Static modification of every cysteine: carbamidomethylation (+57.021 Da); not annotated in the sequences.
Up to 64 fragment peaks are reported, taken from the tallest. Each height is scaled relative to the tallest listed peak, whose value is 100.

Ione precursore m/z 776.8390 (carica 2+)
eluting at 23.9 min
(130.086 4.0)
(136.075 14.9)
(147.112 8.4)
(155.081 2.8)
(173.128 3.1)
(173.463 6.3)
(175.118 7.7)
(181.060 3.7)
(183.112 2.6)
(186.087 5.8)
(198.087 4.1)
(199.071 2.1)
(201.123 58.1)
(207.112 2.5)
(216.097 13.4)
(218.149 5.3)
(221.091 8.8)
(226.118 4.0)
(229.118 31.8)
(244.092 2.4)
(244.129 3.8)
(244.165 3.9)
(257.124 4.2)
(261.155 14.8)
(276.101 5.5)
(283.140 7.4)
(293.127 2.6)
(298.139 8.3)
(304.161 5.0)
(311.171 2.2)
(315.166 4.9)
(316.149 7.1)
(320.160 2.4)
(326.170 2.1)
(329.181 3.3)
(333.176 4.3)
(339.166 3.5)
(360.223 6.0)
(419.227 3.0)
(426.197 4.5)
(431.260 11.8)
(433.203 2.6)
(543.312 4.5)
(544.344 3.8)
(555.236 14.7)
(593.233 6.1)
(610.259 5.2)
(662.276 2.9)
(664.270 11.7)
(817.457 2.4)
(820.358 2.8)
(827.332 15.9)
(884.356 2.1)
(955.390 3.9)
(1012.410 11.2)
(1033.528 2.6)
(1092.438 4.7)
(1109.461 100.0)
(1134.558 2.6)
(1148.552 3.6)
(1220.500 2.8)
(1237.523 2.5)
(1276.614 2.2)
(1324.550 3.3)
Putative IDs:
1. DLSQPGQYACEER (almost certain)
Modified residues: only the fixed ones | Formula: C63H97N19O25S | Precursor error: +0.7 ppm | Matched intensity: 71% | Backbone bonds with an ion: 11 of 12 | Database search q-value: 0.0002 | Precursor neutral mass: 1551.663 Da
Ion assignments:
(130.086 4.0) (none)
(136.075 14.9) (immonium Y)
(147.112 8.4) (none)
(155.081 2.8) (internal PG)
(173.128 3.1) (none)
(173.463 6.3) (none)
(175.118 7.7) (y1)
(181.060 3.7) (none)
(183.112 2.6) (none)
(186.087 5.8) (internal GQ)
(198.087 4.1) (internal SQ-H2O)
(199.071 2.1) (none)
(201.123 58.1) (a2)
(207.112 2.5) (none)
(216.097 13.4) (internal SQ)
(218.149 5.3) (none)
(221.091 8.8) (none)
(226.118 4.0) (internal QP)
(229.118 31.8) (b2)
(244.092 2.4) (none)
(244.129 3.8) (none)
(244.165 3.9) (none)
(257.124 4.2) (none)
(261.155 14.8) (none)
(276.101 5.5) (none)
(283.140 7.4) (internal QPG)
(293.127 2.6) (none)
(298.139 8.3) (b3-H2O)
(304.161 5.0) (y2)
(311.171 2.2) (internal LSQ-H2O)
(315.166 4.9) (none)
(316.149 7.1) (b3)
(320.160 2.4) (none)
(326.170 2.1) (none)
(329.181 3.3) (internal LSQ)
(333.176 4.3) (none)
(339.166 3.5) (none)
(360.223 6.0) (none)
(419.227 3.0) (none)
(426.197 4.5) (b4-H2O)
(431.260 11.8) (none)
(433.203 2.6) (y3)
(543.312 4.5) (none)
(544.344 3.8) (none)
(555.236 14.7) (y9++)
(593.233 6.1) (y4)
(610.259 5.2) (y10-H2O++)
(662.276 2.9) (none)
(664.270 11.7) (y5)
(817.457 2.4) (none)
(820.358 2.8) (none)
(827.332 15.9) (y6)
(884.356 2.1) (none)
(955.390 3.9) (y7)
(1012.410 11.2) (y8)
(1033.528 2.6) (none)
(1092.438 4.7) (y9-NH3)
(1109.461 100.0) (y9)
(1134.558 2.6) (none)
(1148.552 3.6) (none)
(1220.500 2.8) (y10-NH3)
(1237.523 2.5) (y10)
(1276.614 2.2) (none)
(1324.550 3.3) (y11)
Probably mixed in: AGM(ox)QDSECIIAVNK, 2+, precursor 776.36. Ions: 147.112 y1, 261.155 y2, 276.101 b3, 360.223 y3, 431.260 y4, 544.344 y5, 817.457 y7, 1033.528 y9, 1148.552 y10, 1276.614 y11

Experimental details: enzyme=trypsin. Measured on Orbitrap Fusion (HCD).